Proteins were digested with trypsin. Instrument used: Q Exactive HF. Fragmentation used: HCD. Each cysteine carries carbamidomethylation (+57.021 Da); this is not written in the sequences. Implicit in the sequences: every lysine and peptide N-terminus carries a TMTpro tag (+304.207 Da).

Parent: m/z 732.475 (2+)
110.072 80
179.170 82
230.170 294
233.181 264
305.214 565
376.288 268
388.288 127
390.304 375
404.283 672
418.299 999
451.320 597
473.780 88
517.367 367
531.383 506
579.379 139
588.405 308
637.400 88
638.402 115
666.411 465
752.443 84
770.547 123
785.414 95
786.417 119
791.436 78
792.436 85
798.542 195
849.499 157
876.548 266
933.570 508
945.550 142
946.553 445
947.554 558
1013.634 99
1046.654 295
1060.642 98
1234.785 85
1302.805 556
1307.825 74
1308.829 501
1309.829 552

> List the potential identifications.
1. LLGPISQK, 0.99

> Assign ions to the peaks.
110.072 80 ?
179.170 82 ?
230.170 294 ?
233.181 264 ?
305.214 565 intact tag
376.288 268 ?
388.288 127 ?
390.304 375 a1
404.283 672 ?
418.299 999 b1
451.320 597 y1
473.780 88 ?
517.367 367 ?
531.383 506 b2
579.379 139 y2
588.405 308 b3
637.400 88 ?
638.402 115 ?
666.411 465 y3
752.443 84 ?
770.547 123 a5
785.414 95 ?
786.417 119 ?
791.436 78 ?
792.436 85 ?
798.542 195 b5
849.499 157 ?
876.548 266 y5
933.570 508 y6
945.550 142 ?
946.553 445 ?
947.554 558 ?
1013.634 99 b7
1046.654 295 y7
1060.642 98 ?
1234.785 85 ?
1302.805 556 ?
1307.825 74 ?
1308.829 501 ?
1309.829 552 ?

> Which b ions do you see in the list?
b1, b2, b3, b5 and b7.

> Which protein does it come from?
Histone deacetylase 5 (HDAC5, Q9UQL6), residues 767 to 774.